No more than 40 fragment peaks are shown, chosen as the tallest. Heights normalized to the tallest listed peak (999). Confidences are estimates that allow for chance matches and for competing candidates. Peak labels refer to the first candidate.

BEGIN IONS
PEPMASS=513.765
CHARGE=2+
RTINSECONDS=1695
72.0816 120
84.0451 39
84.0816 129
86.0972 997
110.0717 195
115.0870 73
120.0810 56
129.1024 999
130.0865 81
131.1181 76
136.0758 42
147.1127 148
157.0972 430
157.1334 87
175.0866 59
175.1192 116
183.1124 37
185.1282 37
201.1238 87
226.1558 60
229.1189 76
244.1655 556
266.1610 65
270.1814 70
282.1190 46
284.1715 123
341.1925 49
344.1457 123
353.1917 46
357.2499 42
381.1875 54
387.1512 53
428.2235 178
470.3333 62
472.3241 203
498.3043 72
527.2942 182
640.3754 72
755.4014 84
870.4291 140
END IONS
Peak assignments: 147.1127 = y1 | 284.1715 = y2 | 341.1925 = y3 | 428.2235 = y4 | 527.2942 = y5 | 640.3754 = y6 | 755.4014 = y7 | 870.4291 = y8 | 157.0972 = b1 | 387.1512 = b3 | 130.0865 = y1-NH3 | 266.1610 = y2-H2O | 129.1024 = a1 | 201.1238 = int. DI-CO | 229.1189 = int. DI | 282.1190 = int. SGH | 344.1457 = int. DDI | 381.1875 = int. VSGH | 72.0816 = immonium V | 84.0816 = immonium K-NH3 | 86.0972 = immonium L/I | 110.0717 = immonium H
Best hit: [Carbamyl]-IDDIVSGHK
Certainty: firm, 99%
Mods: carbamylation on the N-terminus
Formula: C43H71N13O16
Explained intensity: 72%
From protein: T-complex protein 1 subunit gamma (CCT3, P49368)
Position in protein: 519-527
Taxon: Homo sapiens
Neutral mass: 1025.515 Da
Order taken from the database: none

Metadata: The specimen is from Homo sapiens. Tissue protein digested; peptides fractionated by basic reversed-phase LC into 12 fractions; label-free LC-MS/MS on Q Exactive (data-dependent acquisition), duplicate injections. Recorded for this sample: material: lung tissue; clinical group: adjacent non-tumor lung; method: label-free LC-MS/MS, Q Exactive, basic reversed-phase fractionation; fraction: bRPLC fraction 08. The proteins underwent trypsin digestion. Fragmentation technique: HCD.